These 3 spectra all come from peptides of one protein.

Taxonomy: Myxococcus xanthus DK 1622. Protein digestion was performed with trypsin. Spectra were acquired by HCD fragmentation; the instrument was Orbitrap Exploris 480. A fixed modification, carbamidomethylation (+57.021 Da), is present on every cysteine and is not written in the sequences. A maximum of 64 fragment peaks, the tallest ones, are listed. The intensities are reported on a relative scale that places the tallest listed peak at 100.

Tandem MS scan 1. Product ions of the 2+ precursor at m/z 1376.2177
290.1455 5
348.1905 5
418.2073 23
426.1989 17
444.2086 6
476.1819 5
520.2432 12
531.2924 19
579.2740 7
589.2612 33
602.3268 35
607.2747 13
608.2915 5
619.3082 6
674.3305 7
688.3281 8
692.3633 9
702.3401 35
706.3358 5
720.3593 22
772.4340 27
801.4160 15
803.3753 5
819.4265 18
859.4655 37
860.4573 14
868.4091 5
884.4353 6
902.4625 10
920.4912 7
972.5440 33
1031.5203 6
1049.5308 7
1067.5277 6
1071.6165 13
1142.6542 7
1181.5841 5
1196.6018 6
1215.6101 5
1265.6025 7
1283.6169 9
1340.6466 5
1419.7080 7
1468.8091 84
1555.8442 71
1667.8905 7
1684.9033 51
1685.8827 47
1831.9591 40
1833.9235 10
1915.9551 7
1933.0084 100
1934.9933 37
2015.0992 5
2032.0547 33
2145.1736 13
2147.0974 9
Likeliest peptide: SIGDAYLVTFESPTQAVLSGIAIQDR
ID confidence: secure, 99%
Labelled peaks:
| m/z | ion |
|---|---|
| 290.1455 | y_2+ |
| 348.1905 | internal-AYL |
| 418.2073 | y_3+ |
| 426.1989 | b_5-H2O+ |
| 444.2086 | b_5+ |
| 531.2924 | y_4+ |
| 589.2612 | b_6-H2O+ |
| 602.3268 | y_5+ |
| 607.2747 | b_6+ |
| 692.3633 | a_7+ |
| 702.3401 | b_7-H2O+ |
| 720.3593 | b_7+ |
| 772.4340 | y_7+ |
| 801.4160 | b_8-H2O+ |
| 819.4265 | b_8+ |
| 859.4655 | y_8+ |
| 902.4625 | b_9-H2O+ |
| 972.5440 | y_9+ |
| 1049.5308 | b_10-H2O+ |
| 1071.6165 | y_10+ |
| 1142.6542 | y_11+ |
| 1196.6018 | b_11+ |
| 1265.6025 | b_12-H2O+ |
| 1283.6169 | b_12+ |
| 1468.8091 | y_14+ |
| 1555.8442 | y_15+ |
| 1684.9033 | y_16+ |
| 1831.9591 | y_17+ |
| 1915.9551 | y_18-NH3+ |
| 1933.0084 | y_18+ |
| 2032.0547 | y_19+ |
| 2145.1736 | y_20+ |

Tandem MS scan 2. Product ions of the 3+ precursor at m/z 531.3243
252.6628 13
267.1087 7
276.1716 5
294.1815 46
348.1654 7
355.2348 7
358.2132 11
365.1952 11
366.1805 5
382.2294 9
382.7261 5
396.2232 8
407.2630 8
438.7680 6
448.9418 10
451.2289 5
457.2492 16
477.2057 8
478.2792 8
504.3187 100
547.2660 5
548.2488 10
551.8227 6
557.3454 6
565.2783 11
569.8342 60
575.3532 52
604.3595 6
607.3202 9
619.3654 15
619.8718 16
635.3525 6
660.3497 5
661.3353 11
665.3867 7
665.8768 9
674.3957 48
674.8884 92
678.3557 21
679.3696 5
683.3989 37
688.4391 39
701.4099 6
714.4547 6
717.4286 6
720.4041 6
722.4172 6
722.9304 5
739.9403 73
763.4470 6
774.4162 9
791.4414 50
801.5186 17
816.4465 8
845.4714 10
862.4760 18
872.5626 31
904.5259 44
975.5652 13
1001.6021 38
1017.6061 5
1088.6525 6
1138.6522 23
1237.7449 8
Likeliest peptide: LLQVHEALLAPLFK
ID confidence: secure, 99%
Labelled peaks:
| m/z | ion |
|---|---|
| 252.6628 | y_4++ |
| 267.1087 | internal-HE |
| 276.1716 | y_2-H2O+ |
| 294.1815 | y_2+ |
| 348.1654 | internal-VHE-H2O |
| 355.2348 | b_3+ |
| 358.2132 | internal-PLF |
| 365.1952 | internal-QVH |
| 366.1805 | internal-VHE |
| 396.2232 | b_7++ |
| 407.2630 | y_3+ |
| 451.2289 | internal-HEAL |
| 478.2792 | internal-LQVH |
| 504.3187 | y_4+ |
| 569.8342 | y_10++ |
| 575.3532 | y_5+ |
| 619.3654 | y_11++ |
| 619.8718 | y_11++ M+1 |
| 674.3957 | y_12-H2O++ |
| 674.8884 | y_12-NH3++ |
| 683.3989 | y_12++ |
| 688.4391 | y_6+ |
| 720.4041 | b_6+ |
| 739.9403 | y_13++ |
| 763.4470 | a_7+ |
| 774.4162 | b_7-NH3+ |
| 791.4414 | b_7+ |
| 801.5186 | y_7+ |
| 872.5626 | y_8+ |
| 904.5259 | b_8+ |
| 1001.6021 | y_9+ |
| 1017.6061 | b_9+ |
| 1088.6525 | b_10+ |
| 1138.6522 | y_10+ |

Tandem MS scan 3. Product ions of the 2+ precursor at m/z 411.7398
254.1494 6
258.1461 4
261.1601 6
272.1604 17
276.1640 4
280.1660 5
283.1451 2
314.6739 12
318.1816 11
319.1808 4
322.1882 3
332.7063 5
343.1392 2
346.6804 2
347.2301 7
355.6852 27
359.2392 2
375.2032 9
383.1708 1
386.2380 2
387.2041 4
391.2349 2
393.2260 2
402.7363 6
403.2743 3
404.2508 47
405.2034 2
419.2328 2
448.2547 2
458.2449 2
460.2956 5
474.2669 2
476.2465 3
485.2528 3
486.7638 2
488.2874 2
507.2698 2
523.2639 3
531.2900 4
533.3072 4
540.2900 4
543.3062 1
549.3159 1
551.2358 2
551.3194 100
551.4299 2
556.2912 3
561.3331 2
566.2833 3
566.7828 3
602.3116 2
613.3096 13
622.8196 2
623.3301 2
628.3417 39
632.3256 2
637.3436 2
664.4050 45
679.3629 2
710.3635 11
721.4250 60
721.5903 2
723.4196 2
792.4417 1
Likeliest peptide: TGLFGISK
ID confidence: secure, 99%
Labelled peaks:
| m/z | ion |
|---|---|
| 254.1494 | b_3-H2O+ |
| 258.1461 | internal-GIS |
| 261.1601 | internal-LF |
| 272.1604 | b_3+ |
| 276.1640 | y_5++ |
| 318.1816 | internal-GLF |
| 332.7063 | y_6++ |
| 347.2301 | y_3+ |
| 375.2032 | internal-GLFG |
| 386.2380 | y_4-H2O+ |
| 391.2349 | a_4+ |
| 402.7363 | parent-H2O++ |
| 404.2508 | y_4+ |
| 419.2328 | b_4+ |
| 448.2547 | a_5+ |
| 458.2449 | b_5-H2O+ |
| 476.2465 | b_5+ |
| 533.3072 | y_5-H2O+ |
| 551.3194 | y_5+ |
| 664.4050 | y_6+ |
| 721.4250 | y_7+ |

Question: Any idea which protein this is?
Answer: Adenylate/guanylate cyclase domain protein (MXAN_4188, Q1D4R0).

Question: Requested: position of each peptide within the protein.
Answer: LLQVHEALLAPLFK (49-62), SIGDAYLVTFESPTQAVLSGIAIQDR (71-96), TGLFGISK (432-439).

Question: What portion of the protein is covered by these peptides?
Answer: 48 of its 456 residues (11%).